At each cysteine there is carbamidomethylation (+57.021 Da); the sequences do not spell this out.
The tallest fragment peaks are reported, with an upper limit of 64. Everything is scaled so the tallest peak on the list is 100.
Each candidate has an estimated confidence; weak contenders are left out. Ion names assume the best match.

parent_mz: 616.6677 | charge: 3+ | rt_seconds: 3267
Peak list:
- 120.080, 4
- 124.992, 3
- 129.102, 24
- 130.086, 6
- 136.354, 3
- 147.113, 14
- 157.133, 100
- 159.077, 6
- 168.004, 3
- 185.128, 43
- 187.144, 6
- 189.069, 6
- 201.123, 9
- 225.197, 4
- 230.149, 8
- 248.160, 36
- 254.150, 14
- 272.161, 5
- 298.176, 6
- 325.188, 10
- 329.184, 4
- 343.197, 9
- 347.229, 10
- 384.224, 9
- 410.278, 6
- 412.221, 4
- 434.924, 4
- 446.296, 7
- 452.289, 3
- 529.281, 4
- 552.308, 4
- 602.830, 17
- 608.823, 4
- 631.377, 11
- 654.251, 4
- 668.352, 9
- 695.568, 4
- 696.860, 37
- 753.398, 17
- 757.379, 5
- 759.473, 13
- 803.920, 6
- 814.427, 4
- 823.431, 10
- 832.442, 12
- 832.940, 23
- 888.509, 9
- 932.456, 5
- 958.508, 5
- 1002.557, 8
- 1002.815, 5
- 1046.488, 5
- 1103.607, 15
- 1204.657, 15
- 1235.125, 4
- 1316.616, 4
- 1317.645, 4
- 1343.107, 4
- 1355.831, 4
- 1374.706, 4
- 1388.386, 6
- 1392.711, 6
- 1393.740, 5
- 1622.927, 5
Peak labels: y1-H2O+ (129.102) | y1-NH3+ (130.086) | y1+ (147.113) | a2+ (157.133) | GT internal (159.077) | b2+ (185.128) | GM internal (189.069) | VT internal (201.123) | y2-H2O+ (230.149) | y2+ (248.160) | LGT-H2O internal (254.150) | LGT internal (272.161) | b4-H2O+ (325.188) | GTLG internal (329.184) | b4+ (343.197) | y3+ (347.229) | GQVV internal (384.224) | y4+ (446.296) | y10++ (552.308) | y11++ (602.830) | y6+ (631.377) | y12++ (668.352) | y13++ (696.860) | y14++ (753.398) | y7+ (759.473) | y15++ (803.920) | y16-H2O++ (823.431) | y16++ (832.442) | y16++ isotope (832.940) | y8+ (888.509) | y9+ (1002.557) | y10+ (1103.607) | y11+ (1204.657) | y13-H2O+ (1374.706) | y13+ (1392.711)
Shortlist:
  ALGTLGMTTNEKGQVVTK: high, 99%
Mods: none | Chemical formula: C78H138N22O27S | Share of listed intensity explained: 81% | Neutral mass: 1846.981 Da | Residues the ladder does not order: A1-L2, G13-Q14

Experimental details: Enzyme: trypsin. The fragmentation method was HCD, and the measurements were made on Orbitrap Exploris 480.